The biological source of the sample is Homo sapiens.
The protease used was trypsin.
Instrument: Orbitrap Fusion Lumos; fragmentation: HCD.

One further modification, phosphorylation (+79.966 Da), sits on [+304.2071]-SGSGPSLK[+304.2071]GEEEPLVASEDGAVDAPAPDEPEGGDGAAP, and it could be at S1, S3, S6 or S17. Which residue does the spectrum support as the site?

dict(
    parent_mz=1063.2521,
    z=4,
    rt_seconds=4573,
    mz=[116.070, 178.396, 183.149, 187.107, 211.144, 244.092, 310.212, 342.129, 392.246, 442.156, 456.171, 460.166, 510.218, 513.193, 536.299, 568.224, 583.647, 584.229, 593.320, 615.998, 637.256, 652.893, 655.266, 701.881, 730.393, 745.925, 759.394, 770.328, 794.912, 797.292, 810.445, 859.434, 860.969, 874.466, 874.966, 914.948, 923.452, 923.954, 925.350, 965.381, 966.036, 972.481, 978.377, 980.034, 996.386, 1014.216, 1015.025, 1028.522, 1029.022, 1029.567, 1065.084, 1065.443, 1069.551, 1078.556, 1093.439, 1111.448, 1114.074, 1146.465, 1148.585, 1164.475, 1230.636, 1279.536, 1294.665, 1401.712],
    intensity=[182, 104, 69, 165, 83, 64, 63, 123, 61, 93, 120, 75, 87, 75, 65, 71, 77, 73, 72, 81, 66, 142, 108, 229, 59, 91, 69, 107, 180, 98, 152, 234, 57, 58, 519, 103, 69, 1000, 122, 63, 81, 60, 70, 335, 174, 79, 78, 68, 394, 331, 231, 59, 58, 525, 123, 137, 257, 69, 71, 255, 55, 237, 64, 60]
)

The modification is placed on S6, which gives [+304.2071]-SGSGPS[+79.9663]LK[+304.2071]GEEEPLVASEDGAVDAPAPDEPEGGDGAAP. b3 at 536.299 and b4 at 593.320 can be matched with the modification on S6, but not with it on S3. Supporting ion data: b1 at 392.246, b3 at 536.299 and b4 at 593.320. Fit: S6, not S1. b12++ at 923.954, b14++ at 1029.022 and b15++ at 1078.556: consistent with S6, not with S17.

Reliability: 0.99
Fragment assignments:
mz,ion
116.070,y1
183.149,int. PL-CO
187.107,y2
211.144,int. PL
244.092,int. DGA
310.212,int. PLV
342.129,int. PDE
392.246,b1
456.171,int. PEGGD
510.218,int. PAPDE
513.193,int. PEGGDG
536.299,b3
568.224,int. PDEPE
593.320,b4
652.893,b8-H3PO4++
655.266,y8-H2O
701.881,b8++
730.393,b9++
745.925,b10-H3PO4++
759.394,b6-H3PO4
770.328,y9
794.912,b10++
810.445,b11-H3PO4++
859.434,b11++
874.966,b12-H3PO4++
914.948,b12-H2O++
923.954,b12++
972.481,b13++
980.034,b14-H3PO4++
996.386,y11-H2O
1029.022,b14++
1029.567,b15-H3PO4++
1065.084,b16-H3PO4++
1069.551,b15-H2O++
1078.556,b15++
1093.439,y12-H2O
1111.448,y12
1114.074,b16++
1148.585,b17-H2O++
1164.475,y13-H2O
1230.636,b19-H3PO4++
1279.536,y14
1294.665,b21-H3PO4++
1401.712,b23-H3PO4++